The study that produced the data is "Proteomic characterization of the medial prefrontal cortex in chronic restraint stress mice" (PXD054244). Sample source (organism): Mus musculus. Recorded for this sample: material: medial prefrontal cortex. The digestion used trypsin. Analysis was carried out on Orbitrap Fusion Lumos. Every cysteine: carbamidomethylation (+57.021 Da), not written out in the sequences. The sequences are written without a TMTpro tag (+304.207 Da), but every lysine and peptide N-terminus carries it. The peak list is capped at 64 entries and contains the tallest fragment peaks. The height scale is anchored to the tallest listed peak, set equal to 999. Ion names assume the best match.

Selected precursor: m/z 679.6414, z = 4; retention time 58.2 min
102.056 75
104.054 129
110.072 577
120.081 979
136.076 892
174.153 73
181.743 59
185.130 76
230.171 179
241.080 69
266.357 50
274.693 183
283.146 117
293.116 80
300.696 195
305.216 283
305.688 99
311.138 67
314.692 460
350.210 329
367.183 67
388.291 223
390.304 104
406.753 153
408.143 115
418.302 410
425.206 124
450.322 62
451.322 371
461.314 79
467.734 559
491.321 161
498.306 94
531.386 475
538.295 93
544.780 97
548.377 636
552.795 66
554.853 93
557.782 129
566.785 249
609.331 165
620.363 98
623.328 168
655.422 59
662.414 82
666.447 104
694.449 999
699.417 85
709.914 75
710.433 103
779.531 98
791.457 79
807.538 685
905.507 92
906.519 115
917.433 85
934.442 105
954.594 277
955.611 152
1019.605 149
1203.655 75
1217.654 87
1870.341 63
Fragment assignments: [(102.06, "imm(E)"), (104.05, "imm(M)"), (120.08, "imm(F)"), (136.08, "imm(Y)"), (274.69, "y2++"), (293.12, "internal YE"), (305.22, "whole tag"), (390.30, "a1"), (408.14, "internal YED"), (418.30, "b1"), (451.32, "y1"), (531.39, "b2"), (548.38, "y2"), (662.41, "y3"), (666.45, "a3"), (694.45, "b3"), (791.46, "y4"), (807.54, "b4"), (954.59, "b5")]
Assignment: ILYLFYEDMKENPK (99%)
Modifications: only the fixed ones
Chemical formula: C109[13C]21H202N20[15N]6O33S
Precursor mass error: +7.0 ppm
Intensity explained: 52%
Protein match: Sulfotransferase 1 family member D1 (Sult1d1, Q3UZZ6)
Location: 188-201
Organism: Mus musculus
Neutral mass: 2714.536 Da
Order not fixed by the main ion series: Y6-K10